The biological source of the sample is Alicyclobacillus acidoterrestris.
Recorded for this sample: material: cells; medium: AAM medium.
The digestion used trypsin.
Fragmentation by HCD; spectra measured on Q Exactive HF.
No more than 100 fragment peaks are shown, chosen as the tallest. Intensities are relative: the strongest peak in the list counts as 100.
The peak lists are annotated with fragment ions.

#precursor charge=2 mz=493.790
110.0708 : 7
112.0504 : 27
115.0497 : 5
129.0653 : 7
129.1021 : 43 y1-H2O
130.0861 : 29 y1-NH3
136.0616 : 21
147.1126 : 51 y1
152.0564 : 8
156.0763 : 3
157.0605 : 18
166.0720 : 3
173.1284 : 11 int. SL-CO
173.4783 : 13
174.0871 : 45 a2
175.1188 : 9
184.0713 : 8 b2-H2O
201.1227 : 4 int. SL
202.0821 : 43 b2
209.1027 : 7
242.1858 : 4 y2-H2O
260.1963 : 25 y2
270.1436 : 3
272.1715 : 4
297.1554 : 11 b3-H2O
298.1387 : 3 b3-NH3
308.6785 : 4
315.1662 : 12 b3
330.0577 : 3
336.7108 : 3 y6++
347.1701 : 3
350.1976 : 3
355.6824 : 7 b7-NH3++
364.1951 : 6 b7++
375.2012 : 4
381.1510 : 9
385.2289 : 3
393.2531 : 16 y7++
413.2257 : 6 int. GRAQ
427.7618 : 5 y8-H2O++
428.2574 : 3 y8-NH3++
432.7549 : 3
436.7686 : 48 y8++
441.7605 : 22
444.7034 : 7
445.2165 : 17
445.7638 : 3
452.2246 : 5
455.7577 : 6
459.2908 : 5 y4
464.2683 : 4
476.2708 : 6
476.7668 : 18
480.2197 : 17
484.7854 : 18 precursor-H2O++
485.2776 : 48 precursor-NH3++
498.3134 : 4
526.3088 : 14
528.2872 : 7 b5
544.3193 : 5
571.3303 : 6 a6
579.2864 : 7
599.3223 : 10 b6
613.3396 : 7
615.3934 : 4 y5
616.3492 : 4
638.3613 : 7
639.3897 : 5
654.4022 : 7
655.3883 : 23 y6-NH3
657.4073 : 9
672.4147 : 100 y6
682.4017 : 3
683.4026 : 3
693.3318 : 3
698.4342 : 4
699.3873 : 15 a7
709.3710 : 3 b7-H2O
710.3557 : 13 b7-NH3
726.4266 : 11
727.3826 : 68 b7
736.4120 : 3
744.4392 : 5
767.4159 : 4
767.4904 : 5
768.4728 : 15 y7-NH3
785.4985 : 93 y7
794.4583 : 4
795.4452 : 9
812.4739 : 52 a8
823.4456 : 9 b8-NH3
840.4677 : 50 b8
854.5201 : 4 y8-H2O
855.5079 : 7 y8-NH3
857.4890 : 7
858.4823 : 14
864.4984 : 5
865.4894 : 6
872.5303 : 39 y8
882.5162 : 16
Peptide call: NSLGRAQLK
Probability correct: 99%
Next best: none in contention
Calculated monoisotopic mass: 985.5669 Da
Intensity explained: 69%
Bond coverage: 8 of 8
Protein: Large ribosomal subunit protein uL13 (rplM, T0D837)
Position in protein: 113-121
Organism: Alicyclobacillus acidoterrestris
Neutral mass: 985.565 Da
Specificity: one end was not made by the enzyme
Stretches of unproven order: none